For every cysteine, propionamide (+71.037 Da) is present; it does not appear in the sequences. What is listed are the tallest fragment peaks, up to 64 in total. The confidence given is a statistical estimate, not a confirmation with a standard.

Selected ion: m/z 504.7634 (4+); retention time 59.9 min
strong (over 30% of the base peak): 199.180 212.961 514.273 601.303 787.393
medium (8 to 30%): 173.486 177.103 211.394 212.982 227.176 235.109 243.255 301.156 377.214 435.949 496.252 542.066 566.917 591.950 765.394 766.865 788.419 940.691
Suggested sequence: LLQEHGSIFGFSVSHTTR
Reliability: strong
Chemical formula: C90H138N26O27 | Monoisotopic mass: 2015.0225 Da | Error: +1.0 ppm | Explained intensity: 50% | Cleavages seen: 6 of 17 | Measured neutral mass: 2015.024 Da | Residues the ladder does not order: Q3-S7, I8-F9, G10-V13, T16-R18
Peak labels:
ion	m/z
a2	199.180
b2	227.176
internal FS	235.109
y5²⁺	301.156
y3	377.214
y9²⁺	496.252
y4	514.273
y5	601.303
b7	765.394

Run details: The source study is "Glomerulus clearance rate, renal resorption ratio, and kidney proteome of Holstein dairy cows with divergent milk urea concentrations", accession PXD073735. The sample was obtained from Bos taurus. The digesting enzyme was trypsin. Which instrument? Q Exactive HF.